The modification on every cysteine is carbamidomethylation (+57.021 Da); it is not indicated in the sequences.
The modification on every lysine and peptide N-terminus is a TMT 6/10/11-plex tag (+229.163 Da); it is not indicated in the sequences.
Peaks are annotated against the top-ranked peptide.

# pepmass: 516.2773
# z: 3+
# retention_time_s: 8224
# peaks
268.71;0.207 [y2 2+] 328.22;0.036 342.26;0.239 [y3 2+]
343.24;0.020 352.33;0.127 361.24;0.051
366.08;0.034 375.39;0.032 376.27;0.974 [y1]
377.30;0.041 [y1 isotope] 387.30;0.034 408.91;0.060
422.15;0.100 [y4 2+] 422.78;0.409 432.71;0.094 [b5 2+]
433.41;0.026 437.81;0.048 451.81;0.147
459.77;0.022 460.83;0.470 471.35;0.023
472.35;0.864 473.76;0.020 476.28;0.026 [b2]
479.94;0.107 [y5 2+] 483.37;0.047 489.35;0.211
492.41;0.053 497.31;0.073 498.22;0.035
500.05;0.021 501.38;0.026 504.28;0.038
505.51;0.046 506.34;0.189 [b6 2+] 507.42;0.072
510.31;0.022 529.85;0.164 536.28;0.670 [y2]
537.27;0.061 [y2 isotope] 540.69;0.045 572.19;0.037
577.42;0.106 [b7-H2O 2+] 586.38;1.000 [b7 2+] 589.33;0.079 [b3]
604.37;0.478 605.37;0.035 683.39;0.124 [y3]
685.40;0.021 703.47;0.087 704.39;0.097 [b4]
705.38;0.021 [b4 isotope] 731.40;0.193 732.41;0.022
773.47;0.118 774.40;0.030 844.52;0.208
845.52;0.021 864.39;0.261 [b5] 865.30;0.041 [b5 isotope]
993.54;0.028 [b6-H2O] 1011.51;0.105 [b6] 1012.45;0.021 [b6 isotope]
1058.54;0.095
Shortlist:
1. VFLDCFCK (99%)
Mods: only the fixed ones; Chemical formula: C65[13C]8H113N13[15N]2O17S2; Error: +0.7 ppm; Intensity explained: 50%; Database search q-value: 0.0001; Protein match: E3 ubiquitin-protein ligase UBR4 (UBR4, Q5T4S7); Species: Homo sapiens; Neutral mass: 1545.810 Da

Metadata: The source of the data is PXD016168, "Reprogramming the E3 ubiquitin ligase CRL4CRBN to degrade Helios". The sample was prepared from Homo sapiens. The sample: run type: fraction series; strain: Jurkat; material: cells; health: T-cell acute lymphoblastic leukemia cell line; time: 4 hours; tmt channels: vehicle (DMSO) x3, ALV1 1 µM, ALV2 1 µM; fraction: 3. enzyme=trypsin. The spectra come from Orbitrap Fusion Lumos, and fragmentation was by CID. The fragment scans are low resolution (about ±0.5 m/z).